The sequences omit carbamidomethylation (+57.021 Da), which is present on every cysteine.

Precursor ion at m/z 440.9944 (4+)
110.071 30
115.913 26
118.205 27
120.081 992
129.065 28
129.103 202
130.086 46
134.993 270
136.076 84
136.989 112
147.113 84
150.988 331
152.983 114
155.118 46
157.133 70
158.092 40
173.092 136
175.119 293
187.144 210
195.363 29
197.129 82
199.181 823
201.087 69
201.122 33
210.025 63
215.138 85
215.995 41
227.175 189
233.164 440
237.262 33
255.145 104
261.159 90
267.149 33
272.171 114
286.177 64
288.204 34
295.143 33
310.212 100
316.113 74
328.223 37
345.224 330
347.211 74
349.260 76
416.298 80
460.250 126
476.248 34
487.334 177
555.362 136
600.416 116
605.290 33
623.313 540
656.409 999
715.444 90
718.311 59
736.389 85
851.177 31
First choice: KFAEEQLAEDLALKR (firm)
PTMs: none
Cleavages seen: 8 of 14
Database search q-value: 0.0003
Order not shown by the fragments: K1-A3, Q6-E9, L13-K14
Fragment ions: F immonium at 120.081; y1-NH3 at 158.092; y1 at 175.119; internal AED at 316.113; b3 at 347.211; y3 at 416.298; b4 at 476.248; y4 at 487.334; y5 at 600.416; b5 at 605.290; y6 at 715.444

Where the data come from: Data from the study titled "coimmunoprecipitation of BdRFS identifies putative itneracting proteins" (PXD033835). The sample originates from Brachypodium distachyon. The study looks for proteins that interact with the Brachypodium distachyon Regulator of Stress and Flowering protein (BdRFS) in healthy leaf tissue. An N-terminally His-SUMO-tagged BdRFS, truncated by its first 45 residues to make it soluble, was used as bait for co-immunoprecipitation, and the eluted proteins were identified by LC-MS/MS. Conditions of this sample: material: leaf; health: healthy; extract: co-immunoprecipitation eluate, in-gel trypsin digest. The digestion used trypsin. Spectra were acquired on Q Exactive HF. Peaks come from MaxQuant's processed lists, in which most multiply charged fragments are given as 1+.